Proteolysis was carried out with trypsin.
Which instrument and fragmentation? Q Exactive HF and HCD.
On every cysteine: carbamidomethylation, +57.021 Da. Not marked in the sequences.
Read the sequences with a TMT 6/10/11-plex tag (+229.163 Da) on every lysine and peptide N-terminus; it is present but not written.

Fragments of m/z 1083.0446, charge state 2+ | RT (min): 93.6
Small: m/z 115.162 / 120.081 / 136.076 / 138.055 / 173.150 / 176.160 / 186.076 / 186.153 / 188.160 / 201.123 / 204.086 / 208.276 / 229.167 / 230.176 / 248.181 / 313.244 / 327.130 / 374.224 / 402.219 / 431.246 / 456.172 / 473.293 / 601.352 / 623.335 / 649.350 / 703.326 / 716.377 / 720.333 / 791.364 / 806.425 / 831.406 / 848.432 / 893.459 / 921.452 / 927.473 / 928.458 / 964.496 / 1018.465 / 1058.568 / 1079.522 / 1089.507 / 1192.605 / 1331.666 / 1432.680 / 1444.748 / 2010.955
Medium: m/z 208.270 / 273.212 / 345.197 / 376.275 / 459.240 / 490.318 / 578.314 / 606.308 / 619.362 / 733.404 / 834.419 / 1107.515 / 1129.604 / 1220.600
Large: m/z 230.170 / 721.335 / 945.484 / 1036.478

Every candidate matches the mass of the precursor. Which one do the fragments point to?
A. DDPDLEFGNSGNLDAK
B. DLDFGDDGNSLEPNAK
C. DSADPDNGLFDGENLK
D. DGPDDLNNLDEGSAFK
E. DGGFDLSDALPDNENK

E, which is DGGFDLSDALPDNENK. In terms of matched b and y ions, the counts are 2 for A, 2 for B, 2 for C, 3 for D and 21 for E.

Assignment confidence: 99%
Interpreted peaks:
376.275  y1
490.318  y2
619.362  y3
733.404  y4
848.432  y5
945.484  y6
1058.568  y7
1129.604  y8
1331.666  y10
1444.748  y11
345.197  b1
402.219  b2
459.240  b3
606.308  b4
721.335  b5
834.419  b6
921.452  b7
1036.478  b8
1107.515  b9
1220.600  b10
1432.680  b12
473.293  y2-NH3
601.352  y3-H2O
716.377  y4-NH3
831.406  y5-NH3
927.473  y6-H2O
928.458  y6-NH3
703.326  b5-H2O
1018.465  b8-H2O
1089.507  b9-H2O
374.224  a2
431.246  a3
578.314  a4
806.425  a6
893.459  a7
1079.522  a9
1192.605  a10
201.123  int(LS)
327.130  int(PDN)
456.172  int(PDNE)
120.081  immonium F
230.170  intact tag